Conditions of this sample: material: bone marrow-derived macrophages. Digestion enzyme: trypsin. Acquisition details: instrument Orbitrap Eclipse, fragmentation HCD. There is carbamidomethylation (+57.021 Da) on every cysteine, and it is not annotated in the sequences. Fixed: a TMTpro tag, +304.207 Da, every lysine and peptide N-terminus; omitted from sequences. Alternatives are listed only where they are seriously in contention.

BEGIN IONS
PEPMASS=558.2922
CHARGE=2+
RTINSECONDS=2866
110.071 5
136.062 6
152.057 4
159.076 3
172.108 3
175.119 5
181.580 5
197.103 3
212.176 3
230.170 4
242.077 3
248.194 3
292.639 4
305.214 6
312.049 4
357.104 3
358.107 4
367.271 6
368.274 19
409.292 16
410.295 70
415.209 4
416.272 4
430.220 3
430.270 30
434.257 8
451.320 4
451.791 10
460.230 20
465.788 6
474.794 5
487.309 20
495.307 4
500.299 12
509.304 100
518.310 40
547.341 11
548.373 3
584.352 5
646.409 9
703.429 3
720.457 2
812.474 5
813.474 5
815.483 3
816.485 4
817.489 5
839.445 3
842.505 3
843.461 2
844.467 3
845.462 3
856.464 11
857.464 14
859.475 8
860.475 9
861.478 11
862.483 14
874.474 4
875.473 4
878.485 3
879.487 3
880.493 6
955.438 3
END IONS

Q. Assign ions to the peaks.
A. b1+ (434.257), b2+ (547.341), b3+ (646.409), b4+ (703.429), b5++ (430.270), b6++ (465.788), y2-H3PO4+ (159.076), y6-H3PO4+ (584.352), b5-NH3+ (842.505), parent-H3PO4++ (509.304), cleaved tag (305.214)

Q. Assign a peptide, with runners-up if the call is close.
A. ELVGRAS(+79.97)
ID confidence: 0.98
Alternative assignments: none close

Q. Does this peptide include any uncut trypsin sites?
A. 1, located after R5.

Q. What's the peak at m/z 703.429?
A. You are looking at b4+ at m/z 703.429, which corresponds to the first 4 residues (ELVG), charge 1+.